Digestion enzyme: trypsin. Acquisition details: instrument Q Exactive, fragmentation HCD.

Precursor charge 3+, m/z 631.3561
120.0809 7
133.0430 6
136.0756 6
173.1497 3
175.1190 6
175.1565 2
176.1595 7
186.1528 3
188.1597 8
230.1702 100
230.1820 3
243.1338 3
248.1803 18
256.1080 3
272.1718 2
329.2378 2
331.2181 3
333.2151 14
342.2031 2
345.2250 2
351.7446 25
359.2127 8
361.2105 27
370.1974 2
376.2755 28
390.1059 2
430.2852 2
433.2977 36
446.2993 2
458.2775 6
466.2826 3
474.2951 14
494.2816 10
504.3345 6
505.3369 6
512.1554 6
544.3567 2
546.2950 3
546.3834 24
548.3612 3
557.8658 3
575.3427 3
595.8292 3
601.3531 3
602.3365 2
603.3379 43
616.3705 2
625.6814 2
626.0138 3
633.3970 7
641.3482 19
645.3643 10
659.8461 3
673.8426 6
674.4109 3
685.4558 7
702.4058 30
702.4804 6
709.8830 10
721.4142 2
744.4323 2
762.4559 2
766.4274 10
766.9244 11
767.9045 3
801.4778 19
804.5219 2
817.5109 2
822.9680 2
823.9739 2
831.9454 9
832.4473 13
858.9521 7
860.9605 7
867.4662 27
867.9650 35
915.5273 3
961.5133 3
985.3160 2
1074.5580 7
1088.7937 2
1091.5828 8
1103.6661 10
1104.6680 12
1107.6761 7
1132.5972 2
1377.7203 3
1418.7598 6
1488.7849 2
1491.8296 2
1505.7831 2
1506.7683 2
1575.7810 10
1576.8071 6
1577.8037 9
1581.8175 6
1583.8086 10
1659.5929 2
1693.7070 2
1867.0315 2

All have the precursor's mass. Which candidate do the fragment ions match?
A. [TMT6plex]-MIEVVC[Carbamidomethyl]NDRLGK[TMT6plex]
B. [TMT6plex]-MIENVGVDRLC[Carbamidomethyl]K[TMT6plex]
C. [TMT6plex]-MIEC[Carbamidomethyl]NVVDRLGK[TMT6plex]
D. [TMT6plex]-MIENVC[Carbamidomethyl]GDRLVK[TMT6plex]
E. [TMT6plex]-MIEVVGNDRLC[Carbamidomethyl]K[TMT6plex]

A

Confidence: very strong, 99%
Annotation: 376.28 y1; 433.30 y2; 546.38 y3; 702.48 y4; 351.74 y4++; 817.51 y5; 466.28 y6++; 1091.58 y7; 546.30 y7++; 595.83 y8++; 645.36 y9++; 1418.76 y10; 709.88 y10++; 766.43 y11++; 361.21 b1; 474.30 b2; 603.34 b3; 702.41 b4; 801.48 b5; 961.51 b6; 673.84 b9++; 685.46 y4-NH3; 1074.56 y7-NH3; 333.22 a1; 446.30 a2; 575.34 a3; 674.41 a4; 625.68 precursor-NH3+++; 243.13 internal-IE; 342.20 internal-IEV; 390.11 internal-C[Carbamidomethyl]ND; 133.04 Imm-C(cam); 230.17 cleaved tag; 626.01 precursor-NH3+++ M+1; 766.92 y11++ M+1